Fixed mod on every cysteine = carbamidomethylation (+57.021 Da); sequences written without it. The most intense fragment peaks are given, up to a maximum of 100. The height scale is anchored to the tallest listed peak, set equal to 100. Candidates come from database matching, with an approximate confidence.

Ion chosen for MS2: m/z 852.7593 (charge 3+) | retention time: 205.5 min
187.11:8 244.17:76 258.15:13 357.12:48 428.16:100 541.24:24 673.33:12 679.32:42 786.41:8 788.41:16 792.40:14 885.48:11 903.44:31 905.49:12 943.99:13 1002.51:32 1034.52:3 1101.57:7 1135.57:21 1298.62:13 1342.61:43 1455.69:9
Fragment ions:
mz,ion
244.17,y2
788.41,y8
903.44,y9
1002.51,y10
1101.57,y11
943.99,y18++
357.12,b3
428.16,b4
541.24,b5
1342.61,b12
1455.69,b13
673.33,internal-PFQKGD
Candidate sequences:
1. CVN(-17.03)ALEPFQKGDIVVDGTSIADPK - weak, 40%
Measured neutral mass: 2555.256 Da

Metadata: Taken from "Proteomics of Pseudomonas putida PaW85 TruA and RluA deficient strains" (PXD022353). The sample is from Pseudomonas putida KT2440. Sample conditions: strain: PaW85 (KT2440 isogenic); material: whole cells; genotype: rluA deletion; medium: M9 glucose + casamino acids; time: mid-log phase. Digestion was done with trypsin. The instrument was LTQ Orbitrap XL.